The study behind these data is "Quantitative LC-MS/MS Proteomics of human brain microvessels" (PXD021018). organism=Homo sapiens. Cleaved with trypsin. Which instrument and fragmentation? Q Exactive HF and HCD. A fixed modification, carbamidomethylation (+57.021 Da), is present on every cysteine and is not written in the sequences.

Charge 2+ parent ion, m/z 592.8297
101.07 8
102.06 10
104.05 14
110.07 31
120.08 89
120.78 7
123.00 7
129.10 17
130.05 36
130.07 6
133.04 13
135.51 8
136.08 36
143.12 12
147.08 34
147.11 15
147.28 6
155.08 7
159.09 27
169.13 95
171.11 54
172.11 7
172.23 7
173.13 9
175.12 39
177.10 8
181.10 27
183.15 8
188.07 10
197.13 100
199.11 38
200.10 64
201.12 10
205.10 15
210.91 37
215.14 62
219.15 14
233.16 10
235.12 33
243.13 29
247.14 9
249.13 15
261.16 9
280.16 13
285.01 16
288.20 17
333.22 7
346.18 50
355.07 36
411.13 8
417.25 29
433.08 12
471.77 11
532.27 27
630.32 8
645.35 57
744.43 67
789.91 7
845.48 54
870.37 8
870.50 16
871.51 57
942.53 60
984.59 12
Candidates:
1. LEPTVIDEIR [0.99]
Modified residues: none; Elemental formula: C52H89N13O18; Monoisotopic mass: 1183.6449 Da; Cleavages seen: 8 of 9; Protein match: Tubulin alpha-4A chain (TUBA4A, P68366); Organism: Homo sapiens
Peak annotations:
  102.06 E immonium
  175.12 y1
  215.14 a2
  243.13 b2
  288.20 y2
  417.25 y3
  471.77 y8²⁺
  532.27 y4
  645.35 y5
  744.43 y6
  845.48 y7
  942.53 y8